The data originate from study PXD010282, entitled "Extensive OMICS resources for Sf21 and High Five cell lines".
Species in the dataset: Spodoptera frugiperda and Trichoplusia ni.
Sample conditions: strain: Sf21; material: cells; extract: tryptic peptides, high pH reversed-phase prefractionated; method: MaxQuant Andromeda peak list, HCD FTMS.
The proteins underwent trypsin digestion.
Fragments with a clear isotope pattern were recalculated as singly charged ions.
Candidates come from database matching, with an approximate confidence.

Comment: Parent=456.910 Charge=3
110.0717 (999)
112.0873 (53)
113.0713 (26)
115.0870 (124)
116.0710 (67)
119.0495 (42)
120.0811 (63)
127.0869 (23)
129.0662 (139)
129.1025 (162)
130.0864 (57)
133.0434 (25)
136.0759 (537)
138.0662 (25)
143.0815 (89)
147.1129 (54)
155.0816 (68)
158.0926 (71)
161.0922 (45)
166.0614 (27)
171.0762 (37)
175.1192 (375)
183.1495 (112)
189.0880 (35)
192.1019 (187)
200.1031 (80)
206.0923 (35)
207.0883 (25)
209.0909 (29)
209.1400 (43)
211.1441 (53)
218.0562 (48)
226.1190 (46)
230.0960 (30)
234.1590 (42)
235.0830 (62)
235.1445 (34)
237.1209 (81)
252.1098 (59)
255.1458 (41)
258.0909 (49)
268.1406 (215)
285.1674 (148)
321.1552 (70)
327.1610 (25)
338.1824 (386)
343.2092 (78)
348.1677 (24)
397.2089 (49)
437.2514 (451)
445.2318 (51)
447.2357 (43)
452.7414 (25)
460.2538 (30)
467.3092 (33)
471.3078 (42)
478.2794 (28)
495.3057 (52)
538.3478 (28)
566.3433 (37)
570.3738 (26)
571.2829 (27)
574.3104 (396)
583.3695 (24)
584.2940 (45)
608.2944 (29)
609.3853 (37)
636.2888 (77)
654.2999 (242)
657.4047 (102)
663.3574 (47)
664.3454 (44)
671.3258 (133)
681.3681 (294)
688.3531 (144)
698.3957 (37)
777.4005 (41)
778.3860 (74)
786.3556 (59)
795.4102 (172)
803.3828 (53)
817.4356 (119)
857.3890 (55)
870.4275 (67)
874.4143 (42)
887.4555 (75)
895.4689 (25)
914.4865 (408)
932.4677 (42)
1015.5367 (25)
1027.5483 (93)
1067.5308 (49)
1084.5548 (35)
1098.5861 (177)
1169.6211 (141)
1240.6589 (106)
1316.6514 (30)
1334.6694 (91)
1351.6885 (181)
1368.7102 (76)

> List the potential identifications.
#1 QRPLADNHVYR - 0.99

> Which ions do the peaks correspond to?
Imm-H 110.0717, Imm-R-NH3 112.0873, Imm-Y 136.0759, y1-NH3 158.0926, y1 175.1192, int PL-CO 183.1495, int PL 211.1441, int NH 252.1098, b2-NH3 268.1406, b2 285.1674, y2-NH3 321.1552, y2 338.1824, int PLAD 397.2089, y3 437.2514, a4 467.3092, b4-NH3 478.2794, b4 495.3057, a5 538.3478, b5 566.3433, y4 574.3104, b6-H2O 663.3574, b6-NH3 664.3454, y5-NH3 671.3258, b6 681.3681, y5 688.3531, b7-H2O 777.4005, b7-NH3 778.3860, y6-NH3 786.3556, b7 795.4102, y6 803.3828, y7-NH3 857.3890, y7 874.4143, b8 932.4677, y9-NH3 1067.5308, y9 1084.5548, y10 1240.6589, precursor 1368.7102

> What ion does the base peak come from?
Peak at m/z 110.0717, assigned Imm-H: the immonium ion of histidine.

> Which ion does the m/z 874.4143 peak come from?
m/z 874.4143 is y7: the last 7 residues (ADNHVYR), charge 1+.